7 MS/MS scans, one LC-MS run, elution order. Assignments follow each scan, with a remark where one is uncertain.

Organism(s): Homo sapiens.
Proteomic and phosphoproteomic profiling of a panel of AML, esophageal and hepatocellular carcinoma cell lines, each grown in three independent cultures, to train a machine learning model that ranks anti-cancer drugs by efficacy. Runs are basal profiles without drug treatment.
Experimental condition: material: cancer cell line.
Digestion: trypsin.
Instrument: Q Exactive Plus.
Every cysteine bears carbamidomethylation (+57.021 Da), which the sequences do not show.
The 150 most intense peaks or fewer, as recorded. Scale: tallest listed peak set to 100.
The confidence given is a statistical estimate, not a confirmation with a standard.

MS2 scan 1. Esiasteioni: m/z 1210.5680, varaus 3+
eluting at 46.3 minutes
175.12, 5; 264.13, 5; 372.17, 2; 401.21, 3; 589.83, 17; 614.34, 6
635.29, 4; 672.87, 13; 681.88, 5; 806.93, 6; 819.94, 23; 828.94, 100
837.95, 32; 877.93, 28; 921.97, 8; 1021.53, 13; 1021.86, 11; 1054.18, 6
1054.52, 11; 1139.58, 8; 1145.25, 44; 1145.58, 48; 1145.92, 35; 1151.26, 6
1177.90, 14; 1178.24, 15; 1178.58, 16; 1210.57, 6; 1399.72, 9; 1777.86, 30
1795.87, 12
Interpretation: WGQPPS[+79.9663]PTPVPRPPDADPNTPS[+79.9663]PKPLEGRPER - 0.45; WGQPPSPT[+79.9663]PVPRPPDADPNTPS[+79.9663]PKPLEGRPER - 0.20; WGQPPS[+79.9663]PTPVPRPPDADPNT[+79.9663]PSPKPLEGRPER - 0.15; WGQPPSPT[+79.9663]PVPRPPDADPNT[+79.9663]PSPKPLEGRPER - 0.05
Fragment ions (top candidate):
175.12  y(1)
372.17  b(3)
401.21  y(3)
589.83  y(10)++
614.34  y(5)
635.29  b(6)-H3PO4
672.87  y(12)-H3PO4++
828.94  y(15)-H3PO4++
877.93  y(15)++
921.97  y(17)-H3PO4++
1177.90  prec-H3PO4+++
1178.24  prec-H3PO4+++ 13C
1178.58  prec-H3PO4+++ 13C2
1210.57  prec+++
1777.86  b(17)-H3PO4

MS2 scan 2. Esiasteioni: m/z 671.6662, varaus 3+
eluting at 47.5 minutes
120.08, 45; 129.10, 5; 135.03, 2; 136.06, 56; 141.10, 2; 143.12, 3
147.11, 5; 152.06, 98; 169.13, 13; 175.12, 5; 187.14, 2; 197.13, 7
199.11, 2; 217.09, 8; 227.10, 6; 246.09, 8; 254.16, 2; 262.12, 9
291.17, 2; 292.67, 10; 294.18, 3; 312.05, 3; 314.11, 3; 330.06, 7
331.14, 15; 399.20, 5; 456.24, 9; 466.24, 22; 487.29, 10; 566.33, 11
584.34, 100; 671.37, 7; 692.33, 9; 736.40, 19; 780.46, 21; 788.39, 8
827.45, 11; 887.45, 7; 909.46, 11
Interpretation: FNS[+79.9663]LPRPDPEPVPPVGSK - 0.99
Fragment ions:
120.08  immonium F
129.10  y(1)-H2O
147.11  y(1)
169.13  internal PV-CO
197.13  internal PV
199.11  internal PE-CO
227.10  internal PE
254.16  internal PR
262.12  b(2)
291.17  y(3)
292.67  y(6)++
294.18  internal PVP
331.14  b(3)-H3PO4
466.24  internal PRPD
487.29  y(5)
566.33  y(6)-H2O
584.34  y(6)
692.33  internal PRPDPE
736.40  y(14)++
780.46  y(8)
827.45  y(16)-H3PO4++
909.46  b(8)-H3PO4

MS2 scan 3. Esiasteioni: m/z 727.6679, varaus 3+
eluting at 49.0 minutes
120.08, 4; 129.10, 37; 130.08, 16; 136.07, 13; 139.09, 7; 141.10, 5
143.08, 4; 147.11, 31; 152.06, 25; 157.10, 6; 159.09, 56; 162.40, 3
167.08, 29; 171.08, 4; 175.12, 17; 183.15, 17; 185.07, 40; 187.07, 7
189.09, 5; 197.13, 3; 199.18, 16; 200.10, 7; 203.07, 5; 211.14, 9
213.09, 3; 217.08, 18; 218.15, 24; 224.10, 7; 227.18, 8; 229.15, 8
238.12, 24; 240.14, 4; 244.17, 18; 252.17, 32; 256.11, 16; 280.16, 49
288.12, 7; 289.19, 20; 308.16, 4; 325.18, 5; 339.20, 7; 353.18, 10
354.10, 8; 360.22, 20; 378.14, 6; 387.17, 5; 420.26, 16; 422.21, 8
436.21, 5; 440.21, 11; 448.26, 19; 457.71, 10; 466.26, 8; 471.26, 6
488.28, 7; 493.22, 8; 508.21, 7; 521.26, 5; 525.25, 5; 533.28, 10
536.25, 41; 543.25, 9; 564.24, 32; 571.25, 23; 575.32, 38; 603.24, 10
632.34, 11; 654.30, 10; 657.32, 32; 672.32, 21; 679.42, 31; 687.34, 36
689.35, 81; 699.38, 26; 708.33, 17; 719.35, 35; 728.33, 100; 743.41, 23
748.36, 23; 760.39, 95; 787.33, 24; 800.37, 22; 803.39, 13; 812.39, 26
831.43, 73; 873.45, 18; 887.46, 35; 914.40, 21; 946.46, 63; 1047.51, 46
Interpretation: VSS[+79.9663]PLPSPSAMTDAANSQAAAK - 0.45; VSSPLPSPS[+79.9663]AMTDAANSQAAAK - 0.25; VS[+79.9663]SPLPSPSAMTDAANSQAAAK - 0.15; VSSPLPS[+79.9663]PSAMTDAANSQAAAK - 0.10
Fragment ions (top candidate):
129.10  y(1)-H2O
130.08  y(1)-NH3
147.11  y(1)
218.15  y(2)
288.12  internal TDA
289.19  y(3)
353.18  b(4)-H3PO4
354.10  b(3)
360.22  y(4)
378.14  internal S[+79.9663]PL
387.17  internal PSAM
440.21  internal PSPSA
466.26  b(5)-H3PO4
471.26  y(5)-NH3
488.28  y(5)
536.25  a(5)
564.24  b(5)
571.25  internal PSPSAM
575.32  y(6)
603.24  internal PSAMTD
689.35  y(7)
708.33  y(15)-H2O++
760.39  y(8)
800.37  y(17)-H2O++
831.43  y(9)
914.40  b(9)-H2O
946.46  y(10)
1047.51  y(11)

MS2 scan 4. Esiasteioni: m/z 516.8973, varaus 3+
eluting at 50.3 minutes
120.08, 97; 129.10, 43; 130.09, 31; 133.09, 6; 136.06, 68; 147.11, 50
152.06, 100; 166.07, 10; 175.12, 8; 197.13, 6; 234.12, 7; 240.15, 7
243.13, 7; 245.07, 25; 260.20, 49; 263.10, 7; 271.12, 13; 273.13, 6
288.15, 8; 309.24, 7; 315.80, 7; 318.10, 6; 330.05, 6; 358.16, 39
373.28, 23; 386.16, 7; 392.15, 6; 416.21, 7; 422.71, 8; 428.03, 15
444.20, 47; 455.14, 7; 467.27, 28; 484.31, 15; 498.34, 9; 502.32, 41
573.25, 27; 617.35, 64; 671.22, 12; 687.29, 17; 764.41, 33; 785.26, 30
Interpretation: MRS[+79.9663]SENFDELLK - 0.65; MRSS[+79.9663]ENFDELLK - 0.30
Fragment ions (top candidate):
120.08  immonium F
129.10  y(1)-H2O
130.09  y(1)-NH3
136.06  b(2)-NH3++
147.11  y(1)
243.13  internal EL
245.07  internal DE
260.20  y(2)
263.10  internal FD
271.12  b(2)-NH3
288.15  b(2)
358.16  internal DEL
373.28  y(3)
392.15  internal FDE
444.20  b(4)-H3PO4
455.14  b(3)
484.31  y(4)-H2O
502.32  y(4)
573.25  b(5)-H3PO4
617.35  y(5)
671.22  b(5)
687.29  b(6)-H3PO4
764.41  y(6)
785.26  b(6)

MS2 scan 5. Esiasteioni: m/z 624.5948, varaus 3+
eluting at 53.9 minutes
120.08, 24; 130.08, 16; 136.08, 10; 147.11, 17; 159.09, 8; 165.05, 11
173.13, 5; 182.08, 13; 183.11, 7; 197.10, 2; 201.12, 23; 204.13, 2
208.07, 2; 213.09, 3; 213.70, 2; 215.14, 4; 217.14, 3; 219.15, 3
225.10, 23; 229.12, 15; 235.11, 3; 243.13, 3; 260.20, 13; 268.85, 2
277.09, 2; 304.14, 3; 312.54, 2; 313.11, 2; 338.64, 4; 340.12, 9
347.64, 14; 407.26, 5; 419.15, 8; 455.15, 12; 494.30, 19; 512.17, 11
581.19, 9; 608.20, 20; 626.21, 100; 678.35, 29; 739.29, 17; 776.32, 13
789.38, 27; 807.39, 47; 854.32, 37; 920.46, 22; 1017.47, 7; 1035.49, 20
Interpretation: SHDDGNIDLES[+79.9663]DSFLK - 0.95
Fragment ions:
120.08  immonium F
130.08  y(1)-NH3
147.11  y(1)
197.10  a(2)
201.12  internal ID-CO
204.13  y(3)++
215.14  internal LE-CO
225.10  b(2)
229.12  internal ID
235.11  internal SF
243.13  internal LE
260.20  y(2)
340.12  b(3)
407.26  y(3)
419.15  b(8)-NH3++
455.15  b(4)
494.30  y(4)
512.17  b(5)
608.20  b(6)-H2O
626.21  b(6)
678.35  y(6)-H3PO4
776.32  y(6)
807.39  y(7)-H3PO4
854.32  b(8)
1035.49  y(9)-H3PO4

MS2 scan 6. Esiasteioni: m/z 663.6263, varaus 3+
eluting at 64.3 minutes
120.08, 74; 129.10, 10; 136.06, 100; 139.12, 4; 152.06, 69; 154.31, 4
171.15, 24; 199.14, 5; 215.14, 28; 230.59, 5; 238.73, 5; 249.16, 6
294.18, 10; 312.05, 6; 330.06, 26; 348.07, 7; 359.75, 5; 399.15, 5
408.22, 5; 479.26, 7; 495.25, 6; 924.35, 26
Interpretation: VVQEYIDAFS[+79.9663]DYANFK - 0.55; VVQEYIDAFSDY[+79.9663]ANFK - 0.35
Fragment ions (top candidate):
120.08  immonium F
129.10  y(1)-H2O
171.15  a(2)
199.14  b(2)
294.18  y(2)
408.22  y(3)
479.26  y(4)
924.35  y(7)

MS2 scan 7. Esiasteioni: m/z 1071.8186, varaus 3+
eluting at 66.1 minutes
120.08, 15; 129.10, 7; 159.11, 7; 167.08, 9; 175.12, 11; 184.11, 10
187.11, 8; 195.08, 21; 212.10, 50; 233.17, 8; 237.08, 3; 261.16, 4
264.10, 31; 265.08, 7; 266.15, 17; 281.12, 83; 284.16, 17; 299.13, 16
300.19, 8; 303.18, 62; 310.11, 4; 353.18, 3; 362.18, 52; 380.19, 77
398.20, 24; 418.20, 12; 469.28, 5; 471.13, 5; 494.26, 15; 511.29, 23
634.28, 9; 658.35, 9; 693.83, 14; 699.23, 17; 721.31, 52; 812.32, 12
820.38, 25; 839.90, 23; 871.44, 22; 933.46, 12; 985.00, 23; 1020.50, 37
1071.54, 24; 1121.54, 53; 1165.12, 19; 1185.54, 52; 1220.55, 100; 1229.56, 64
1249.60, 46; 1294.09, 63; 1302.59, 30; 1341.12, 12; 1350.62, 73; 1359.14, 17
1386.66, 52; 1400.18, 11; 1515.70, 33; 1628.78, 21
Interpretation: NPSVIFSS[+79.9663]CGDLDLLEHQTSLVSSEDGAR - 0.70; NPSVIFS[+79.9663]SCGDLDLLEHQTSLVSSEDGAR - 0.30
Fragment ions (top candidate):
120.08  immonium F
159.11  internal SV-CO
175.12  y(1)
184.11  a(2)
187.11  internal SV
195.08  b(2)-NH3
212.10  b(2)
233.17  internal IF-CO
261.16  internal IF
266.15  internal PSV-H2O
281.12  b(3)-H2O
284.16  internal PSV
299.13  b(3)
300.19  internal SVI
303.18  y(3)
380.19  b(4)-H2O
398.20  b(4)
418.20  y(4)
494.26  b(5)-NH3
511.29  b(5)
634.28  y(6)
658.35  b(6)
693.83  y(13)++
721.31  y(7)
820.38  y(8)
871.44  y(16)++
933.46  y(9)
1020.50  y(10)
1121.54  y(11)
1229.56  y(23)-H3PO4++
1249.60  y(12)
1386.66  y(13)
1515.70  y(14)
1628.78  y(15)